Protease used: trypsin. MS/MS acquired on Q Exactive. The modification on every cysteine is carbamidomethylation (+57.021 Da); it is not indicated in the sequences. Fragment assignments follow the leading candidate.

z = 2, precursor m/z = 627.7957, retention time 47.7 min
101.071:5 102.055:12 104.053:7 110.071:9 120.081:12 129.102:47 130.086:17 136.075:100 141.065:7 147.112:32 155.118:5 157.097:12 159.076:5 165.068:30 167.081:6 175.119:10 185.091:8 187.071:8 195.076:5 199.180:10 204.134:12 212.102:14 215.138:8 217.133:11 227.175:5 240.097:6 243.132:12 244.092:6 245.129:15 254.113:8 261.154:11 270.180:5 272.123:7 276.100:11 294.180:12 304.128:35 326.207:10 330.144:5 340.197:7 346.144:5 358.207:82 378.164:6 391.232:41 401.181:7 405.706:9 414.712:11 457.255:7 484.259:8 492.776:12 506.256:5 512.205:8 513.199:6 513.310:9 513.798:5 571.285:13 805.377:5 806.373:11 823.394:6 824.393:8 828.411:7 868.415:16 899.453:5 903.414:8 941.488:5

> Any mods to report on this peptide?
The answer is yes: oxidation on M1.

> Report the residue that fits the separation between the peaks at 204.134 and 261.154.
They sit 57.020 apart, and that matches glycine (G) (residue mass 57.021).

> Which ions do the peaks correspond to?
| m/z | ion |
|---|---|
| 101.071 | imm Q |
| 104.053 | imm M |
| 129.102 | y1-H2O |
| 130.086 | y1-NH3 |
| 136.075 | imm Y |
| 147.112 | y1 |
| 204.134 | y2 |
| 212.102 | b2-CH4SO |
| 261.154 | y3 |
| 276.100 | b2 |
| 340.197 | y4-H2O |
| 346.144 | int(DVM) |
| 358.207 | y4 |
| 378.164 | int(YDV) |

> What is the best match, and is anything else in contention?
M(ox)QYDVMIPGGK (confidence 95%); or MQYDVM(ox)IPGGK (confidence 5%)
The fragments leave the site open.

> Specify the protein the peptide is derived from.
Uncharacterized protein (NITMOv2_4475, A0A0K2GIZ3), residues 192 to 202.

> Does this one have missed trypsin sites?
Missed cleavages: none.